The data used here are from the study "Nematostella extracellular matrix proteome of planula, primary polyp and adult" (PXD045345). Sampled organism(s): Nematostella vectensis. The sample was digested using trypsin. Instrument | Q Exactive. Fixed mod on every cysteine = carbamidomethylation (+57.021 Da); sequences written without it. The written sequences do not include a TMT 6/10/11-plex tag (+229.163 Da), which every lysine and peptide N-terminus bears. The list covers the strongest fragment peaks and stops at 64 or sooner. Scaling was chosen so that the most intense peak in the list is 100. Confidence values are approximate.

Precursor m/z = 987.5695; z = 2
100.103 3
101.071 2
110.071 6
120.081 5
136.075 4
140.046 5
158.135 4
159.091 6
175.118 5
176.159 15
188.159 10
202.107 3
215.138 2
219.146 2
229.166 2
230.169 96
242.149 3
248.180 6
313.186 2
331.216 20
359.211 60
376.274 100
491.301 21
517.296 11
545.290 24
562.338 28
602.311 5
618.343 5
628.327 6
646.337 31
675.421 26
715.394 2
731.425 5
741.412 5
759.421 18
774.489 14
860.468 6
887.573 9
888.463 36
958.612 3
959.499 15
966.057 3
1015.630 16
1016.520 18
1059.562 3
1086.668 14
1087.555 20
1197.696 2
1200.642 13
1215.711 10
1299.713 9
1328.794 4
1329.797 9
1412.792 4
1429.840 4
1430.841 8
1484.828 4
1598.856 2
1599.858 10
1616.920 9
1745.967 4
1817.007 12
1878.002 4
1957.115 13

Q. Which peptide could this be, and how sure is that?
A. {"EWTLEAGALVLADK": "confident"}

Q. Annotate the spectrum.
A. imm. W (159.09), internal-TL (215.14), tag ion (230.17), internal-GAL (242.15), internal-AGAL (313.19), a1 (331.22), b1 (359.21), y1 (376.27), y2 (491.30), a2 (517.30), b2 (545.29), y3 (562.34), a3 (618.34), b3-H2O (628.33), b3 (646.34), y4 (675.42), a4 (731.43), b4-H2O (741.41), b4 (759.42), y5 (774.49), a5 (860.47), y6 (887.57), b5 (888.46), y7 (958.61), b6 (959.50), y8 (1015.63), b7 (1016.52), a8 (1059.56), y9 (1086.67), b8 (1087.56), y10-H2O (1197.70), b9 (1200.64), y10 (1215.71), b10 (1299.71), y11 (1328.79), b11 (1412.79), y12 (1429.84), b13 (1598.86)

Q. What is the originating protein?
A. DNA replication licensing factor MCM2 (NEMVEDRAFT_v1g191344, A7SMI2), residues 492 to 505.